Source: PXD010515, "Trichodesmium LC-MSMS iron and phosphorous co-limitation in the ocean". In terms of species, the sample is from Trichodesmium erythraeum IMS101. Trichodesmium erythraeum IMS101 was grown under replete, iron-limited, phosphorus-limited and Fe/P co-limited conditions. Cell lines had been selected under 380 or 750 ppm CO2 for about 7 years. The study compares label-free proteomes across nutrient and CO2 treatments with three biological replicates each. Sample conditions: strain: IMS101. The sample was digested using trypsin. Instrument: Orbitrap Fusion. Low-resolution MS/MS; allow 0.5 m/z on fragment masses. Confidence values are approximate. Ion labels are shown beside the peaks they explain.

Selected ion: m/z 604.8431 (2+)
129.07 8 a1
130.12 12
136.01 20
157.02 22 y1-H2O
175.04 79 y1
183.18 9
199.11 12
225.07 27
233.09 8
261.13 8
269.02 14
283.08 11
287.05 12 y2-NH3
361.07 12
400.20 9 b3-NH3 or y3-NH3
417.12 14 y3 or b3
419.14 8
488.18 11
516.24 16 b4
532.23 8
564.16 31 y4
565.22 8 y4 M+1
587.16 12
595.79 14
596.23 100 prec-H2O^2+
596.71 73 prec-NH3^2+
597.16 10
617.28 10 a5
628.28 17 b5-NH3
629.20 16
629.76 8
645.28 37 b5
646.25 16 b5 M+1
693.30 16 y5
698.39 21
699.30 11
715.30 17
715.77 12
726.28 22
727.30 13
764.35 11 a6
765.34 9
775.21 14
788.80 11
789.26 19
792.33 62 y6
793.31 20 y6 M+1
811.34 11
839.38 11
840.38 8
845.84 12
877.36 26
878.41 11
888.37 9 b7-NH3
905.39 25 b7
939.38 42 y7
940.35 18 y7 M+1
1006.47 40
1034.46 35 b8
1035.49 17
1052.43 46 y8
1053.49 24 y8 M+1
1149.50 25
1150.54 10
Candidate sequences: {"RLFVEFLER": "99%"}
Modified residues: none | Elemental formula: C57H89N15O14 | Precursor mass error: +0.3 ppm | Bond coverage: 7 of 8 | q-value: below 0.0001 | Protein: Magnesium-protoporphyrin IX monomethyl ester [oxidative] cyclase (acsF, Q118B4) | Residues whose order the peaks leave open: F6-L7